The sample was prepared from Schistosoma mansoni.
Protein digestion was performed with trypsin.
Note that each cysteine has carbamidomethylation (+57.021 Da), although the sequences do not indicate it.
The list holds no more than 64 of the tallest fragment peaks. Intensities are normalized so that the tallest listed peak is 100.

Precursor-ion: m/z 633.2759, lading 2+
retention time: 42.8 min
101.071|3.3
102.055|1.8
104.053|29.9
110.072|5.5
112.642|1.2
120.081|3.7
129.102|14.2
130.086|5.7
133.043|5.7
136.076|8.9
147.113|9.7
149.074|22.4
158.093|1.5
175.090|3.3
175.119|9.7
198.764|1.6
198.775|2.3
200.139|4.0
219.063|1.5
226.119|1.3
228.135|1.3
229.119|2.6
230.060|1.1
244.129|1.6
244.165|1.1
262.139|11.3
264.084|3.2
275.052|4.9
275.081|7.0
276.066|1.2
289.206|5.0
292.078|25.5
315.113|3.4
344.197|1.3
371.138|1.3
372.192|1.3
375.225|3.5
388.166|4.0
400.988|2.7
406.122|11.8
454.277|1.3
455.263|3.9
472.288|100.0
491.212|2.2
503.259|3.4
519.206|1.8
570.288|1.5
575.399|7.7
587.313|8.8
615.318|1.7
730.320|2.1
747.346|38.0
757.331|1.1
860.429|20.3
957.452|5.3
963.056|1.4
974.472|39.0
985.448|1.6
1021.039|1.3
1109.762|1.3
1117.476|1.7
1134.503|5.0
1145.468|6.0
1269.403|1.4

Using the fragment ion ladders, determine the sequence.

The precursor appears at m/z 633.2759 with charge 2+; its neutral mass is 1264.537 Da.

From a start of water plus a proton (19.018), the y ions read from the C-terminal end:
y1 175.119: +156.101 = R
y(n) 472.288: +297.169 = a gap of unknown composition
y(n) 587.313: +115.025 = D
y(n) 747.346: +160.033 = C(+57.02)
y(n) 860.429: +113.083 = L/I
y(n) 974.472: +114.043 = N
y(n) 1134.503: +160.031 = C(+57.02)
Spacing between the final y ion and MH+: 131.04 = M

The b ladder begins at 1.007 (a proton) and is read from the N-terminus:
b2 292.078: +291.071 = possibly C(+57.02) + M
b3 406.122: +114.044 = N
b4 519.206: +113.084 = L/I

From these steps alone: MCNLCD[297.169]R. Leu and Ile weigh the same, so both are written L.

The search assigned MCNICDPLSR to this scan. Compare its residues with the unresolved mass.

PLS weighs 297.169, for the gap of 297.169.
Peptide mass: 1264.536 Da (calculated).

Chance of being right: 99%
Interpreted peaks: 175.12 y1 | 472.29 y4 | 587.31 y5 | 747.35 y6 | 860.43 y7 | 974.47 y8 | 1134.50 y9 | 292.08 b2 | 406.12 b3 | 519.21 b4 | 158.09 y1-NH3 | 454.28 y4-H2O | 455.26 y4-NH3 | 570.29 y5-NH3 | 730.32 y6-NH3 | 957.45 y8-NH3 | 1117.48 y9-NH3 | 264.08 a2 | 491.21 a4 | 200.14 int NI-CO | 228.14 int NI | 275.08 int CN | 276.07 int CD | 388.17 int CNI | 104.05 M immonium | 133.04 C(cam) immonium